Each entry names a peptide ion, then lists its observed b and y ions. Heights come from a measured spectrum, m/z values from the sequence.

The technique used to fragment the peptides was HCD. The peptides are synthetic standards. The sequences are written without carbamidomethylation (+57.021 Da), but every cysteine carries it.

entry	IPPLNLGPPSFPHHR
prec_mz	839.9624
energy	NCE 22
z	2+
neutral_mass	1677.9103
	175.119(10.2%) = y1
	211.144(16.0%) = b2
	535.324(9.4%) = b5
	546.290(7.3%) = y4
	648.408(14.4%) = b6
	705.429(15.0%) = b7
	734.894(27.7%) = y13++
	783.420(100.0%) = y14++
	974.495(20.1%) = y8
	1031.517(31.2%) = y9
	1133.635(7.2%) = b11
	1144.601(10.8%) = y10
	1258.644(5.7%) = y11
	1468.781(24.4%) = y13

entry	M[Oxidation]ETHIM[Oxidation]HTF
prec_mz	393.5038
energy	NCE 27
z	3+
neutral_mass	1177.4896
	166.086(100.0%) = y1
	267.134(73.1%) = y2
	332.660(15.9%) = y5++
	378.133(7.9%) = b3
	388.159(26.8%) = b6++
	401.189(34.6%) = y6++
	404.193(13.7%) = y3
	451.713(62.6%) = y7++
	515.192(7.5%) = b4
	516.234(24.5%) = y8++
	551.228(24.1%) = y4
	628.276(8.0%) = b5
	664.312(18.0%) = y5
	775.311(18.7%) = b6

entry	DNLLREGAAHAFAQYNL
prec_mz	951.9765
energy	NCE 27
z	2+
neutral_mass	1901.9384
	132.102(1.7%) = y1
	230.077(5.0%) = b2
	246.145(3.6%) = y2
	343.161(6.6%) = b3
	409.208(10.6%) = y3
	537.267(7.0%) = y4
	539.275(24.8%) = b10++
	553.275(2.9%) = y10++
	574.794(34.7%) = b11++
	608.304(3.9%) = y5
	612.346(4.6%) = b5
	648.328(34.2%) = b12++
	683.847(51.7%) = b13++
	724.357(3.3%) = y13++
	741.389(6.1%) = b6
	747.876(100.0%) = b14++
	755.372(7.7%) = y6
	798.410(4.5%) = b7
	826.409(5.0%) = y7
	829.408(49.3%) = b15++
	869.448(8.6%) = b8
	886.429(55.3%) = b16++
	894.463(14.8%) = y16++
	940.485(20.3%) = b9
	963.468(10.4%) = y8
	1077.544(28.1%) = b10
	1148.581(22.5%) = b11
	1295.649(13.0%) = b12
	1366.686(9.5%) = b13

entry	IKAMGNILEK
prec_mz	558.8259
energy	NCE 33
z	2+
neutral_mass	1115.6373
	147.113(10.9%) = y1
	242.186(12.4%) = b2
	276.155(6.3%) = y2
	313.223(7.1%) = b3
	389.239(10.3%) = y3
	438.236(1.3%) = y8++
	501.285(0.9%) = b5
	502.284(33.7%) = y9++
	615.328(4.2%) = b6
	616.366(2.0%) = y5
	673.388(13.0%) = y6
	728.412(6.2%) = b7
	804.428(24.2%) = y7
	841.496(1.1%) = b8
	875.466(100.0%) = y8
	970.539(1.8%) = b9
	1003.560(7.9%) = y9

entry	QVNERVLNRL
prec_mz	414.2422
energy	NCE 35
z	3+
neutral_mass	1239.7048
	132.102(61.9%) = y1
	228.134(3.6%) = b2
	288.203(7.6%) = y2
	385.753(23.5%) = y6++
	402.246(53.1%) = y3
	450.275(27.2%) = y7++
	477.262(3.6%) = b8++
	507.296(100.0%) = y8++
	515.330(47.1%) = y4
	556.830(22.7%) = y9++
	614.398(28.0%) = y5
	726.389(7.2%) = b6

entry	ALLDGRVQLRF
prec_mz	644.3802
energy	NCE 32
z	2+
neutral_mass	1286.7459
	166.086(23.7%) = y1
	185.128(18.7%) = b2
	298.213(2.7%) = b3
	322.187(2.9%) = y2
	435.271(4.8%) = y3
	438.264(100.0%) = y7++
	495.778(7.4%) = y8++
	552.320(5.7%) = y9++
	561.841(18.3%) = b10++
	563.330(4.9%) = y4
	662.398(7.6%) = y5
	853.489(6.6%) = b8